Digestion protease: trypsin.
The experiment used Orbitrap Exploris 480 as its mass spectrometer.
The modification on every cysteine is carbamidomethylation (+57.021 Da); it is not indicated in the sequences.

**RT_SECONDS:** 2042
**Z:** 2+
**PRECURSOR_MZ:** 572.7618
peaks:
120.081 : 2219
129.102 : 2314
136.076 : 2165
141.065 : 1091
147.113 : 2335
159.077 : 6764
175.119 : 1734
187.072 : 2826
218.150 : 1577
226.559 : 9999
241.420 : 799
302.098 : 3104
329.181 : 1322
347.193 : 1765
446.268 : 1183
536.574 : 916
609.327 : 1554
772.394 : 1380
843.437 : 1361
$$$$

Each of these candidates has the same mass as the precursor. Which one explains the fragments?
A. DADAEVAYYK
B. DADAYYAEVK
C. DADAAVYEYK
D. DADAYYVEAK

D fits best. Series b and y, matched ions: 5 for A, 7 for B, 5 for C and 9 for D.

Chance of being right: 0.99
Assignments:
129.10,y1-H2O
136.08,imm Y
147.11,y1
159.08,a2
187.07,b2
218.15,y2
302.10,b3
329.18,y3-H2O
347.19,y3
446.27,y4
609.33,y5
772.39,y6
843.44,y7